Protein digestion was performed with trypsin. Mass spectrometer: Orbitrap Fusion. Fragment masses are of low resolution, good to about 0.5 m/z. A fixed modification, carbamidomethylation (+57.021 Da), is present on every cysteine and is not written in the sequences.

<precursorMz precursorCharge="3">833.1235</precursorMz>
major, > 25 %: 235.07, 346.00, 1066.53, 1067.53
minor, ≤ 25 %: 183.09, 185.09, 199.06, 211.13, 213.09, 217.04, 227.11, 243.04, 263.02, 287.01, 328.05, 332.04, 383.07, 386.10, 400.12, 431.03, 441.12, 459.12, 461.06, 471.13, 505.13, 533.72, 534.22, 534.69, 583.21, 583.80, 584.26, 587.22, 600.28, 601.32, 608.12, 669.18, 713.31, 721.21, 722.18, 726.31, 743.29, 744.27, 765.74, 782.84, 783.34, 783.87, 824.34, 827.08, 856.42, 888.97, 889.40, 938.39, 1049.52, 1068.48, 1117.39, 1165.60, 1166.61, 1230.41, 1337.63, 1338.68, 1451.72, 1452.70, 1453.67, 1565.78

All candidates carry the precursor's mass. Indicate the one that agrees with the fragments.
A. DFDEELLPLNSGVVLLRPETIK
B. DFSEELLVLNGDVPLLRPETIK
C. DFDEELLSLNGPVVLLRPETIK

B = DFSEELLVLNGDVPLLRPETIK. Totals of matched b and y ions: 8 for A, 16 for B and 7 for C.

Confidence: high
Ion assignments: a2 (235.07) | y2-NH3 (243.04) | b2 (263.02) | b3-H2O (332.04) | b4-H2O (461.06) | y9++ (533.72) | y5 (587.22) | b11-H2O++ (600.28) | b5 (608.12) | y12++ (669.18) | b6 (721.21) | y13++ or y6-NH3 (726.31) | y6 (743.29) | y14++ (782.84) | p-H2O+++ (827.08) | y7 (856.42) | y16++ (889.40) | y9-NH3 (1049.52) | y9 (1066.53) | y10 (1165.60) | y12 (1337.63) | y13 (1451.72)